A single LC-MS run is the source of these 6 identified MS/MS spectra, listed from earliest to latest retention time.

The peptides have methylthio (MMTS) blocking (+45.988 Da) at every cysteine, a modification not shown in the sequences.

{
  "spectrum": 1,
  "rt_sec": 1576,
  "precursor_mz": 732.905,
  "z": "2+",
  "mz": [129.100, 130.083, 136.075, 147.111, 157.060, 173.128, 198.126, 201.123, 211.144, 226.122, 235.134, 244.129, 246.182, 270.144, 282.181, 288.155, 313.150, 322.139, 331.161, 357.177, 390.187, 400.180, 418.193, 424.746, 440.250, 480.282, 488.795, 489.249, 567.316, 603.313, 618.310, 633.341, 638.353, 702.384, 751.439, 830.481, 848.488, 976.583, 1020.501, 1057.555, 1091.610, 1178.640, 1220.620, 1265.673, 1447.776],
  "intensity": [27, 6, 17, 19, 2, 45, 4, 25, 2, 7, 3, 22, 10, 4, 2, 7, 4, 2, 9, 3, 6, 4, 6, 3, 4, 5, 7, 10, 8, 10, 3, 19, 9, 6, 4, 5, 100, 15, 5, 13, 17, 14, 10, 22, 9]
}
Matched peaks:
ion	m/z
y8	848.488
a2	173.128
b2	201.123
y1	147.111
Imm-Y	136.075
y9	976.583
y2	246.182
internal-PLASAY	603.313
y6	638.353
y5	567.316
b3	288.155
y9++	488.795
y8-H2O	830.481
y4	480.282
b3-H2O	270.144
internal-PLASA	440.250
y7	751.439
b4-H2O	357.177
y8++	424.746
internal-PLA	282.181
internal-PL	211.144
internal-SAY	322.139
Candidate sequences:
- SLSSNKPLASAYVK: 0.99

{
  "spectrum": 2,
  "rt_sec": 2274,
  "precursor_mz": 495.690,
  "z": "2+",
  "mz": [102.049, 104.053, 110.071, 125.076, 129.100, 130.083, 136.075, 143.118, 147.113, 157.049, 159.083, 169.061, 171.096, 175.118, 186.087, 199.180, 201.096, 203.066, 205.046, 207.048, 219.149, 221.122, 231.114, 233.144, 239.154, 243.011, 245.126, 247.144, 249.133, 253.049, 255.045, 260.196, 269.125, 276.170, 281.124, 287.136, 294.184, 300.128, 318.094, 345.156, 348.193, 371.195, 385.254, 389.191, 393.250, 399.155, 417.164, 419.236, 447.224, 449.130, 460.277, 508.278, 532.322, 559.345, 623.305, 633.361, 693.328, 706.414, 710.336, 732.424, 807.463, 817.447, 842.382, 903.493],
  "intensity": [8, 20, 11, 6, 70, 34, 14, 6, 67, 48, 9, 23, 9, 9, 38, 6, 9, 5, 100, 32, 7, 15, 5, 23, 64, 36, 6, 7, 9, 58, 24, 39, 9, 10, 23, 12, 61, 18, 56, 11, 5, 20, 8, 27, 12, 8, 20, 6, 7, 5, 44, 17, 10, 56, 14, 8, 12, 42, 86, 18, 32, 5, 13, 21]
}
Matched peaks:
ion	m/z
y6	710.336
y1	147.113
y2	294.184
a2	253.049
internal-SDD	318.094
Imm-M	104.053
internal-SDDV	417.164
y4	508.278
y5	623.305
y3	393.250
y2-H2O	276.170
Candidate sequences:
- CMSDDVFK: 0.99

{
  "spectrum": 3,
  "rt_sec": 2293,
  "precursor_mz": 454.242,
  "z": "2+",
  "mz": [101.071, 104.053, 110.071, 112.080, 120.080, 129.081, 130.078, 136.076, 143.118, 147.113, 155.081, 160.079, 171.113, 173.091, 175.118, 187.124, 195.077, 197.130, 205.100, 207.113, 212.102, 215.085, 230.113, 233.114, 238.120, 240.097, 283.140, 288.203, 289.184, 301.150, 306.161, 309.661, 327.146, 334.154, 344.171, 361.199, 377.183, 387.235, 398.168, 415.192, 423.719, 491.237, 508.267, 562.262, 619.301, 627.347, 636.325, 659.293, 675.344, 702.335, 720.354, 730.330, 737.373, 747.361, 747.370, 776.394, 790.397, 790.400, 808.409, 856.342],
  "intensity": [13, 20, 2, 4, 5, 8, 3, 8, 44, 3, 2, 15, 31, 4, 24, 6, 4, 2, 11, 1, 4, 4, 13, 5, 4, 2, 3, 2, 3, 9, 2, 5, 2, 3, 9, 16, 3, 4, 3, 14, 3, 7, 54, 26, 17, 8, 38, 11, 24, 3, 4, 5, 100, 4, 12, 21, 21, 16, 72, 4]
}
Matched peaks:
ion	m/z
y5	737.373
y6	808.409
y3	508.267
a2	143.118
y4	636.325
b2	171.113
y1	175.118
y4-NH3	619.301
y6-H2O	790.400
y2	361.199
Imm-Q	101.071
internal-TQ	230.113
y2-NH3	344.171
internal-ATQ	301.150
y3-NH3	491.237
Imm-F	120.080
internal-TQ-H2O	212.102
internal-AT	173.091
internal-TQF	377.183
internal-ATQ-H2O	283.140
internal-FW	334.154
internal-FW-CO	306.161
internal-AT-H2O	155.081
Candidate sequences:
- VATQFWR: 0.99

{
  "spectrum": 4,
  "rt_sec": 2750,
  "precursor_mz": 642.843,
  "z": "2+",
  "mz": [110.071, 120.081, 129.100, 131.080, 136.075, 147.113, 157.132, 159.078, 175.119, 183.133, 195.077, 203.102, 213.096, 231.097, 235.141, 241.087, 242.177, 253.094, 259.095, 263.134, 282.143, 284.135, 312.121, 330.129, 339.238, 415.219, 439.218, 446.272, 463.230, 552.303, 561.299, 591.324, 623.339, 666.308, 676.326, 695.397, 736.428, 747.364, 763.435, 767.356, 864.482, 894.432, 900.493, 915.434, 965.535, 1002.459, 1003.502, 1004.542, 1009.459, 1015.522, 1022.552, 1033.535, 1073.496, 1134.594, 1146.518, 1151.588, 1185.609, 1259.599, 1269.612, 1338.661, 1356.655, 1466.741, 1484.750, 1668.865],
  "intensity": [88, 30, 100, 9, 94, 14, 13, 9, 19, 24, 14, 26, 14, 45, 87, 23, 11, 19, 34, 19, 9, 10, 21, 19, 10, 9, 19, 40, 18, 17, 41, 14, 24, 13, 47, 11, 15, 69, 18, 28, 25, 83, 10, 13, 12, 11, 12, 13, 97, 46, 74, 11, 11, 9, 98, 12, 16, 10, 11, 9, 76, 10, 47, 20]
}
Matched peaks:
ion	m/z
Imm-Y	136.075
a2	235.141
y10	1022.552
y8	864.482
y5	623.339
y3	439.218
y4	552.303
y11	1185.609
y6	736.428
y1	147.113
y10-H2O	1004.542
y9	965.535
Candidate sequences:
- VYGTGALALYEK: 0.99
Another precursor seems to contribute: EEALKPLHDFANDAISR/3 at m/z 642.66, with y1 175.119, b2 259.095, b3 330.129, y4 446.272, y5 561.299, b9 1033.535

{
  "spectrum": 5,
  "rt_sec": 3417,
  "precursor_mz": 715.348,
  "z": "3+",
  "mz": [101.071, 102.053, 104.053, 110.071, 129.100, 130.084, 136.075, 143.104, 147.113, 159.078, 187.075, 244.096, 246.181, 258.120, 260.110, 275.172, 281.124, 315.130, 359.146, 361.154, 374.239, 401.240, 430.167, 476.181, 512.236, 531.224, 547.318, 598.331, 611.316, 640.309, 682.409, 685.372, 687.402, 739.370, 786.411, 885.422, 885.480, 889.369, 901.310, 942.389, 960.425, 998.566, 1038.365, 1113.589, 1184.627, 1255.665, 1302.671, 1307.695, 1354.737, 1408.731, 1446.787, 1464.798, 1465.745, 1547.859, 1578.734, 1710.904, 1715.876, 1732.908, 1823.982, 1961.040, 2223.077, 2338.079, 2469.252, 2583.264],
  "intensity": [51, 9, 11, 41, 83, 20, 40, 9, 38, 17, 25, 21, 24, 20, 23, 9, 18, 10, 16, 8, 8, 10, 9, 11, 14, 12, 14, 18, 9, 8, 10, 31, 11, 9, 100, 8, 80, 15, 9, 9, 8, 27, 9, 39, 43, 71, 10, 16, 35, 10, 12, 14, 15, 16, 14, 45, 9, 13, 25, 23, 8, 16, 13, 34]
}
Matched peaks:
ion	m/z
y7	786.411
y8	885.480
y12	1255.665
Imm-Q	101.071
y11	1184.627
Imm-H	110.071
y10	1113.589
y1	147.113
y13	1354.737
y6	685.372
y9	998.566
b2	187.075
y1-NH3	130.084
y5	598.331
a2	159.078
b8	889.369
y14-H2O	1464.798
internal-QDTM	476.181
Imm-M	104.053
b3	315.130
internal-IVTS	401.240
b9-H2O	942.389
y2	275.172
internal-TMQ	361.154
y3	374.239
Candidate sequences:
- ADQDTMQVAADIVTSSHVQK: 0.99
Another precursor seems to contribute: CKDDEYTHLYTLIVRPDNTYEVK/4 at m/z 716.09, with y2 246.181, b7 901.310, b8 1038.365, y14 1710.904, y15 1823.982, y16 1961.040

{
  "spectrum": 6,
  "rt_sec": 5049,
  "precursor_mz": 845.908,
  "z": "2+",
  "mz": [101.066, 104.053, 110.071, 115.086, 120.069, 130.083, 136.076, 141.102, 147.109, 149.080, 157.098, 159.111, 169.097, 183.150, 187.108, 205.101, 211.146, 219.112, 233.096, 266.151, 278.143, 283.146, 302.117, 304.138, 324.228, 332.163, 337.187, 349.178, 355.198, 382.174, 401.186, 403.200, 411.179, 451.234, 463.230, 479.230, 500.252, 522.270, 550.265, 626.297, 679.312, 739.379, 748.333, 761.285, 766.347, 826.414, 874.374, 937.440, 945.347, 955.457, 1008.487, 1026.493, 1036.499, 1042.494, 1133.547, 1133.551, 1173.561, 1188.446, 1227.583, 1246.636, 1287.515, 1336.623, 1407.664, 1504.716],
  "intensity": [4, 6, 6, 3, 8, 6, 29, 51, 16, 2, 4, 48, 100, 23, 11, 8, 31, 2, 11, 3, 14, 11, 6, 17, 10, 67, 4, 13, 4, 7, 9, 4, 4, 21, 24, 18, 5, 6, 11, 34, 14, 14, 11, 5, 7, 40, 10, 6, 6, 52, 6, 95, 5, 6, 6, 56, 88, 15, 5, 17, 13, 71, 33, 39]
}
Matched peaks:
ion	m/z
b2-H2O	169.097
y9	1026.493
y10	1173.561
y11	1336.623
y3-NH3	332.163
y8	955.457
a2	159.111
y7	826.414
y13	1504.716
y5	626.297
y12	1407.664
Imm-Y	136.076
y4	463.230
internal-PAYF	479.230
y6	739.379
internal-PAYFAE	679.312
internal-PAYFA	550.265
b2	187.108
internal-AYF	382.174
Imm-M	104.053
y8-H2O	937.440
y9-H2O	1008.487
b5-H2O	500.252
b4	355.198
b4-H2O	337.187
b3-H2O	266.151
internal-FA	219.112
Candidate sequences:
- SVPAYFAESLYNAMK: 0.99

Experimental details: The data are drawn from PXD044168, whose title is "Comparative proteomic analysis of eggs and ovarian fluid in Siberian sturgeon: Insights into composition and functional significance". Sample: Acipenser baerii. Comparative proteomic study of eggs and ovarian fluid collected from the same five hormonally stimulated Siberian sturgeon females in the spawning season. The aim was to characterise the protein composition of both materials and identify differentially abundant proteins and their functions. Digestion protease: trypsin. Instrument | Orbitrap Exploris 480.